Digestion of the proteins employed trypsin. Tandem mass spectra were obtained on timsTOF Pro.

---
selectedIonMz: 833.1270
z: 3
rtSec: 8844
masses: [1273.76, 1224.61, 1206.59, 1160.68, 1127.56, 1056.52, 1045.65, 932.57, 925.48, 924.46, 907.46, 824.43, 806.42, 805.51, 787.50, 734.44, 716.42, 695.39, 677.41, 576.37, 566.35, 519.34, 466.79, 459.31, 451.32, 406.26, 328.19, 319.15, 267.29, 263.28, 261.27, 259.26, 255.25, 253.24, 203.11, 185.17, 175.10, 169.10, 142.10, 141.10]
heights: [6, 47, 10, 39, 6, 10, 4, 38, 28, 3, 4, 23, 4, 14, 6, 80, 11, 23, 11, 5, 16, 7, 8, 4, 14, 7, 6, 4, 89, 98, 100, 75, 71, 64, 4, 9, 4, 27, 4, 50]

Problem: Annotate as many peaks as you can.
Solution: 451.32 y1 +K(tmtpro) | 566.35 y2 +D | 695.39 y3 +E | 824.43 y4 +E | 925.48 y5 +T | 1056.52 y6 +M | 1127.56 y7 +A | 1224.61 y8 +P | 406.26 b1 +(tmtpro)-T | 519.34 b2 +I | 576.37 b3 +G | 677.41 b4 +T | 734.44 b5 +G | 932.57 b7 +VV | 1045.65 b8 +I | 1160.68 b9 +D | 1273.76 b10 +I | 806.42 y4-H2O | 907.46 y5-H2O | 716.42 b5-H2O | 328.19 internal VID

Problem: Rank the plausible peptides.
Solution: (tmtpro)-TIGTGVVIDIPAMTEEDK(tmtpro)
Probability: 0.99

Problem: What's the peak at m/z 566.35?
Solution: The peak at m/z 566.35 is assigned to y2, which represents the last 2 residues (DK), charge 1+.

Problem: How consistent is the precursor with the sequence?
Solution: With a calculated m/z of 833.1287, the error comes to -2.0 ppm.

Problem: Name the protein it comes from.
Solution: Elongation factor Tu (H671_3g10221, A0A061IAR7), residues 436 to 453 (other genes whose proteins hold it: 1).